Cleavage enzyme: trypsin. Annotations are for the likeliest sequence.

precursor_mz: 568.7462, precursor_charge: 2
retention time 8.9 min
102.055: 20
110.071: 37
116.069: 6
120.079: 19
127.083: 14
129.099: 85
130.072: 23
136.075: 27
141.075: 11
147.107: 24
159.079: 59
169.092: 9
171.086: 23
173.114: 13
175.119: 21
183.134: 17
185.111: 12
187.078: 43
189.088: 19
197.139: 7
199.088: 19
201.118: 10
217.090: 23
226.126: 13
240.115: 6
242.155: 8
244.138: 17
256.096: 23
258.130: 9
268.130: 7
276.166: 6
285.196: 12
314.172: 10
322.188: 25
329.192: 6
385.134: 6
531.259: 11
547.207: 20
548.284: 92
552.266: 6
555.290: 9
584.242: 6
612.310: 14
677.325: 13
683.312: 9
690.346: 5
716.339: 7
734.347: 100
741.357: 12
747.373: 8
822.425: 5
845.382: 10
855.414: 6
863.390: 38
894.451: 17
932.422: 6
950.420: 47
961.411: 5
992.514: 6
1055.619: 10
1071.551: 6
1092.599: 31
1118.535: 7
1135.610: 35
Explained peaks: 175.119 = y1, 322.188 = y2, 548.284 = y4, 677.325 = y5, 734.347 = y6, 863.390 = y7, 950.420 = y8, 531.259 = y4-NH3, 716.339 = y6-H2O, 845.382 = y7-H2O, 256.096 = b3-H2O, 385.134 = b4-H2O, 159.079 = a2, 102.055 = imm. E, 120.079 = imm. F
ID: DASEGEPEFR
Assignment confidence: 99%
Elemental formula: C47H69N13O20
Calculated monoisotopic mass: 1135.4782 Da
Error: -0.3 ppm
Share of listed intensity explained: 40%
Cleavages seen: 7 of 9
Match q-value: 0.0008
Observed mass: 1135.478 Da
Residues whose order the peaks leave open: D1-A2, P7-E8